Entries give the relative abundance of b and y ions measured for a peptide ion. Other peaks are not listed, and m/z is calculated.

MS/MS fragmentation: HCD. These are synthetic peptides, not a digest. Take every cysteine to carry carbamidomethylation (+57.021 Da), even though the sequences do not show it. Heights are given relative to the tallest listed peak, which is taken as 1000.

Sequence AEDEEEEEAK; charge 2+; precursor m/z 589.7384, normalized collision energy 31
978.39 ... 1000 (y8+)
201.09 ... 487 (b2+)
734.32 ... 304 (y6+)
605.28 ... 213 (y5+)
863.36 ... 210 (y7+)
316.11 ... 143 (b3+)
218.15 ... 140 (y2+)
476.24 ... 130 (y4+)
347.19 ... 98 (y3+)
1107.43 ... 55 (y9+)
147.11 ... 43 (y1+)
832.28 ... 18 (b7+)
445.16 ... 13 (b4+)
574.20 ... 11 (b5+)

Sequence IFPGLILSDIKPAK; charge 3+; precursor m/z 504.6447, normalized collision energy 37
315.20 ... 1000 (y3+)
871.52 ... 690 (y8+)
758.44 ... 670 (y7+)
147.11 ... 344 (y1+)
984.61 ... 338 (y9+)
443.30 ... 336 (y4+)
556.38 ... 330 (y5+)
261.16 ... 288 (b2+)
218.15 ... 225 (y2+)
671.41 ... 216 (y6+)
1154.71 ... 129 (y11+)
626.39 ... 112 (y12++)

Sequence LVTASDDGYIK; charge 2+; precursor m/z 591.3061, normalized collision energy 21
969.45 ... 1000 (y9+)
213.16 ... 666 (b2+)
485.23 ... 256 (y9++)
797.37 ... 219 (y7+)
868.40 ... 175 (y8+)
314.21 ... 137 (b3+)
385.24 ... 74 (b4+)
147.11 ... 50 (y1+)
710.34 ... 45 (y6+)
534.76 ... 38 (y10++)
1068.52 ... 34 (y10+)
922.42 ... 28 (b9+)

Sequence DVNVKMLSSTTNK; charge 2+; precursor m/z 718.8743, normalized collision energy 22
881.44 ... 1000 (y8+)
1009.53 ... 864 (y9+)
329.15 ... 812 (b3+)
611.83 ... 739 (y11++)
661.36 ... 663 (y12++)
428.21 ... 516 (b4+)
687.35 ... 401 (b6+)
637.32 ... 217 (y6+)
800.43 ... 188 (b7+)
750.40 ... 170 (y7+)
261.16 ... 164 (y2+)
550.28 ... 125 (y5+)
215.10 ... 124 (b2+)
147.11 ... 91 (y1+)

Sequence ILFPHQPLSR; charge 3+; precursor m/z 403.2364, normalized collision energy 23
491.27 ... 1000 (y8++)
417.73 ... 897 (y7++)
369.21 ... 775 (y6++)
547.81 ... 524 (y9++)
227.18 ... 257 (b2+)
472.29 ... 253 (y4+)
600.35 ... 114 (y5+)
737.41 ... 94 (y6+)
834.46 ... 88 (y7+)
236.65 ... 20 (y4++)
368.71 ... 17 (b6++)
262.15 ... 16 (y2+)
374.24 ... 9 (b3+)
608.36 ... 8 (b5+)
175.12 ... 8 (y1+)
300.68 ... 5 (y5++)

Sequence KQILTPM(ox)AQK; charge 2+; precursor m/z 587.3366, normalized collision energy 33
590.30 ... 1000 (y5+)
917.51 ... 522 (y8+)
804.43 ... 440 (y7+)
691.34 ... 404 (y6+)
257.16 ... 267 (b2+)
370.24 ... 237 (b3+)
346.21 ... 190 (y3+)
1045.57 ... 175 (y9+)
584.38 ... 160 (b5+)
147.11 ... 157 (y1+)
483.33 ... 122 (b4+)
899.50 ... 97 (b8+)
514.28 ... 72 (b9++)
275.17 ... 71 (y2+)
493.24 ... 50 (y4+)
828.46 ... 42 (b7+)
1027.56 ... 38 (b9+)
414.74 ... 20 (b7++)
341.22 ... 17 (b6++)

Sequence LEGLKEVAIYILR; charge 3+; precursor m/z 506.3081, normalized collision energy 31
564.35 ... 1000 (y4+)
840.48 ... 439 (b8+)
401.29 ... 400 (y3+)
677.43 ... 280 (y5+)
175.12 ... 221 (y1+)
637.90 ... 210 (y11++)
748.47 ... 203 (y6+)
288.20 ... 162 (y2+)
243.13 ... 162 (b2+)
847.54 ... 120 (y7+)
953.57 ... 112 (b9+)
552.84 ... 105 (y9++)
702.42 ... 97 (y12++)
769.45 ... 94 (b7+)
976.58 ... 86 (y8+)
282.68 ... 81 (y4++)

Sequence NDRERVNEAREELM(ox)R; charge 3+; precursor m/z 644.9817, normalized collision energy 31
460.73 ... 1000 (y7++)
175.12 ... 502 (y1+)
1013.48 ... 187 (b8+)
879.91 ... 176 (b14++)
435.24 ... 124 (y3+)
620.81 ... 122 (b10++)
386.18 ... 113 (b3+)
709.86 ... 91 (y11++)
564.28 ... 90 (y4+)
749.85 ... 88 (b12++)
525.26 ... 86 (y8++)
685.33 ... 81 (b11++)
515.22 ... 78 (b4+)
774.38 ... 76 (y12++)
507.24 ... 50 (b8++)

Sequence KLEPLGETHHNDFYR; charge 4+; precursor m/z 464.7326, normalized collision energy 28
638.28 ... 1000 (y10++)
468.28 ... 448 (b4+)
371.23 ... 229 (b3+)
545.25 ... 167 (y8++)
851.38 ... 113 (y6+)
494.72 ... 101 (y7++)
495.90 ... 99 (y12+++)
485.25 ... 88 (y3+)
175.12 ... 84 (y1+)
426.19 ... 78 (y6++)
609.77 ... 68 (y9++)
425.85 ... 67 (y10+++)
714.32 ... 65 (y5+)
338.18 ... 54 (y2+)
242.19 ... 41 (b2+)
743.35 ... 38 (y12++)
581.37 ... 35 (b5+)
600.28 ... 34 (y4+)
694.82 ... 31 (y11++)
457.89 ... 30 (b12+++)
363.83 ... 26 (y8+++)

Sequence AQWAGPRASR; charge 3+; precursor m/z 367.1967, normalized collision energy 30
450.74 ... 1000 (y8++)
357.70 ... 333 (y7++)
322.19 ... 160 (y6++)
200.10 ... 103 (b2+)
175.12 ... 95 (y1+)
514.77 ... 86 (y9++)
333.19 ... 36 (y3+)
293.67 ... 24 (y5++)
714.40 ... 13 (y7+)
262.15 ... 8 (y2+)